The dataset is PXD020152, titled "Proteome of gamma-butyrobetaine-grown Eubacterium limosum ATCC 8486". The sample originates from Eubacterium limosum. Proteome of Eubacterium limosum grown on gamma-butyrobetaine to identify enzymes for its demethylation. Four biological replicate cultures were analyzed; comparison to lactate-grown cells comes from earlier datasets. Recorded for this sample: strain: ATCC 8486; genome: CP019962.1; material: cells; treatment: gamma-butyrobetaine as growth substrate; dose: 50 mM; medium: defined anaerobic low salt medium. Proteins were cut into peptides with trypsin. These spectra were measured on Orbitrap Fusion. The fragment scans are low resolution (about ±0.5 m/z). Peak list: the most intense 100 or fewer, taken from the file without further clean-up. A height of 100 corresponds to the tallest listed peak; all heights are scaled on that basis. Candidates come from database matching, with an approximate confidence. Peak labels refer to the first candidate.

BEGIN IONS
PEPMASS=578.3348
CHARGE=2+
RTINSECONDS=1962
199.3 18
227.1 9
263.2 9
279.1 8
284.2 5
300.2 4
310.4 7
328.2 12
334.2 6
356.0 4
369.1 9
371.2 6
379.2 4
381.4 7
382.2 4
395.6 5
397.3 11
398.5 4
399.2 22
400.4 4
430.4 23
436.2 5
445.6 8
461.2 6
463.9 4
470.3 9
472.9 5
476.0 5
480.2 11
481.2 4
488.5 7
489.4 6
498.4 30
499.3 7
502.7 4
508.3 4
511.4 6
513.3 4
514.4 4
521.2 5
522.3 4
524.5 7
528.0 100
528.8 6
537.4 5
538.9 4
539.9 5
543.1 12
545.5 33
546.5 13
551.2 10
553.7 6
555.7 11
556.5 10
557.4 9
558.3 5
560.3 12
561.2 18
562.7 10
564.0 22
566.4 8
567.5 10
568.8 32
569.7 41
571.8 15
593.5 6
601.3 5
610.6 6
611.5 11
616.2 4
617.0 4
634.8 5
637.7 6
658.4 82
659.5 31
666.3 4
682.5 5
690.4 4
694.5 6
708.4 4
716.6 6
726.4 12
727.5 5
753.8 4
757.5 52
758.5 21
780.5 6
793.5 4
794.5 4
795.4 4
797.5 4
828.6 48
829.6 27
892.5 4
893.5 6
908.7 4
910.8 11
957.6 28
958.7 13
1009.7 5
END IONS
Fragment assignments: 430.4 y4, 545.5 y5 +D, 658.4 y6 +I, 757.5 y7 +V, 828.6 y8 +A, 957.6 y9 +Q[Deamidated], 528.0 y10++ +P, 199.3 b2 +TP, 328.2 b3 +Q[Deamidated], 399.2 b4 +A, 498.4 b5 +V, 611.5 b6 +I, 726.4 b7 +D, 797.5 b8 +A, 1009.7 b10 +LV, 382.2 b4-NH3, 480.2 b5-H2O, 593.5 b6-H2O, 708.4 b7-H2O, 780.5 b8-NH3, 892.5 b9-H2O, 893.5 b9-NH3, 300.2 a3, 470.3 a5 or y9-H2O++, 569.7 parent-H2O++, 481.2 b5-H2O isotope, 499.3 b5 isotope, 546.5 y5 isotope, 659.5 y6 isotope, 727.5 b7 isotope, 758.5 y7 isotope, 829.6 y8 isotope, 958.7 y9 isotope
Sequence: TPQ[Deamidated]AVIDALVK 0.99
PTMs: deamidation on Q3
Bond coverage: 9 of 10
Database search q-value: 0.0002
Protein match: cysteine-S-conjugate beta-lyase (B2M23_08260, A0AAC9W309)
Protein positions: 43-53
Measured neutral mass: 1154.655 Da